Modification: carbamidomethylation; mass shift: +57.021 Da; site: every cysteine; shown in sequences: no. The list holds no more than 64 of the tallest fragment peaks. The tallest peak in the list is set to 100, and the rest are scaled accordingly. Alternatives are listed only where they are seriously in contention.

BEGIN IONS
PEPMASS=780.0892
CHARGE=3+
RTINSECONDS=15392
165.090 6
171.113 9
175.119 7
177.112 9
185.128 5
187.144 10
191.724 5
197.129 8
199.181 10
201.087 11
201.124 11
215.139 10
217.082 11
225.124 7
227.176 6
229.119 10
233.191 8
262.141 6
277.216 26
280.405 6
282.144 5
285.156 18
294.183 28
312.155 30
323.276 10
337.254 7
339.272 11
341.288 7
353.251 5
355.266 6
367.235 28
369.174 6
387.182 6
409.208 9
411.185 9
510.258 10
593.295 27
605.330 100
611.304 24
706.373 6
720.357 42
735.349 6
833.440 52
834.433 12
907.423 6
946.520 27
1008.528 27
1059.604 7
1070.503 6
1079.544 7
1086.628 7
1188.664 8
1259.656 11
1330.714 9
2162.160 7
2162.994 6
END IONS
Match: [Gln->pyro-Glu]-QLGLDTLGNIAAELLLDPVDFK (high, 99%)
Modified residues: cyclisation to pyroglutamate on the N-terminus | Chemical formula: C107H172N24O34 | Calculated monoisotopic mass: 2337.2468 Da | Bond coverage: 13 of 21 | From protein: AT-rich interactive domain-containing protein 2 (ARID2, Q68CP9) | Protein's organism: Homo sapiens | Order not fixed by the main ion series: Q1-L2, L4-D5, L7-I10, P18-V19, F21-K22
Peak assignments:
- internal LG, 171.113
- internal IA, 185.128
- internal TL-CO, 187.144
- a2, 197.129
- internal LL-CO, 199.181
- internal AE, 201.087
- internal LD-CO, 201.124
- internal TL, 215.139
- internal DT, 217.082
- b2, 225.124
- internal LL, 227.176
- internal LD, 229.119
- b3, 282.144
- internal LGN, 285.156
- y2, 294.183
- internal DPV, 312.155
- y3, 409.208
- b5, 510.258
- b6-H2O, 593.295
- y5, 605.330
- b6, 611.304
- b7-H2O, 706.373
- y6, 720.357
- y7, 833.440
- y8, 946.520
- b10, 1008.528
- y9, 1059.604
- y10, 1188.664
- y12, 1330.714

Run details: Sample from Homo sapiens. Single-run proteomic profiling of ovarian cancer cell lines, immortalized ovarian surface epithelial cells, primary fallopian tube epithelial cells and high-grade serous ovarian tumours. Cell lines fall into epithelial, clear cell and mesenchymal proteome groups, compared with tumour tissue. Experimental condition: material: cell line; strain: JHOS4. Digestion was done with trypsin. The peptide ions were fragmented by HCD.